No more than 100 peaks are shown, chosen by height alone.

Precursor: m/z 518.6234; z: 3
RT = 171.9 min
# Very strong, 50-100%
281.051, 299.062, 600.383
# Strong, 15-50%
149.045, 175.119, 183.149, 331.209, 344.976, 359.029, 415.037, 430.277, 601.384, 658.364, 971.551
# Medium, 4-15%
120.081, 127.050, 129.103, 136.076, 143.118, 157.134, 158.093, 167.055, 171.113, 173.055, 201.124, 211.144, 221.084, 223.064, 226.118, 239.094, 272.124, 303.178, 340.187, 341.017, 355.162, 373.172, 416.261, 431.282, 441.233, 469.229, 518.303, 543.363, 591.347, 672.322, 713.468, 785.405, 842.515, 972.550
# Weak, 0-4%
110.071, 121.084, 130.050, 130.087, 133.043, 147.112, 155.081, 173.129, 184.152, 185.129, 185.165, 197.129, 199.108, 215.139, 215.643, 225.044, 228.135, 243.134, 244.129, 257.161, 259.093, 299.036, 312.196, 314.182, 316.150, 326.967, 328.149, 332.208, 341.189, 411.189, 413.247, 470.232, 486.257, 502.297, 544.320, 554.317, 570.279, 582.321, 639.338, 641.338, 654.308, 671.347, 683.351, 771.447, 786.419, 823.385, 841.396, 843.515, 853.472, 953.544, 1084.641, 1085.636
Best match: GDVTPIEEIGLVGVR
Posterior probability: 0.99
Molecular formula: C68H116N18O23
Precursor mass error: +1.5 ppm
Explained intensity: 37%
Backbone bonds with an ion: 12 of 14
Order not shown by the fragments: G1-D2, G13-V14
Peaks accounted for: y1+ at 175.119, y3+ at 331.209, y4+ at 430.277, y5+ at 543.363, y6+ at 600.383, y7+ at 713.468, y8+ at 842.515, y9+ at 971.551, y10+ at 1084.641, y11++ at 591.347, b2+ at 173.055, b3+ at 272.124, b4+ at 373.172, b8+ at 841.396, y1-NH3+ at 158.093, y2-NH3+ at 257.161, y3-NH3+ at 314.182, y4-NH3+ at 413.247, y9-H2O+ at 953.544, b4-H2O+ at 355.162, b8-H2O+ at 823.385, a3+ at 244.129, int(DVT) at 316.150, int(PIE) at 340.187, int(TPIE) at 441.233, int(PIEE) at 469.229, int(PIEEIG) at 639.338, y3+ isotope at 332.208, int(PIE) isotope at 341.189, y4+ isotope at 431.282, int(PIEE) isotope at 470.232, y6+ isotope at 601.384, y8+ isotope at 843.515, y9+ isotope at 972.550, y10+ isotope at 1085.636

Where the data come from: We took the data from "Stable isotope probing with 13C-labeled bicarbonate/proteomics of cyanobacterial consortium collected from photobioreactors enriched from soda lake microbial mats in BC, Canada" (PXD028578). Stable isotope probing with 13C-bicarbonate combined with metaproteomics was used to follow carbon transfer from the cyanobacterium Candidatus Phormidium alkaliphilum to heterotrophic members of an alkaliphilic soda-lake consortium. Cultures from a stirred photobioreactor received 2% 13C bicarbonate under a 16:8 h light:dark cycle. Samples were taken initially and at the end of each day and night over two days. Conditions of this sample: organism: cyanobacterial consortium (Candidatus Phormidium alkaliphilum with heterotrophic bacteria); material: cell pellet; treatment: 13C-bicarbonate (2% 13C); setting: stirred photobioreactor, 16:8 h light:dark. Proteolytic enzyme: trypsin. Precursors were fragmented using HCD; instrument: Q Exactive.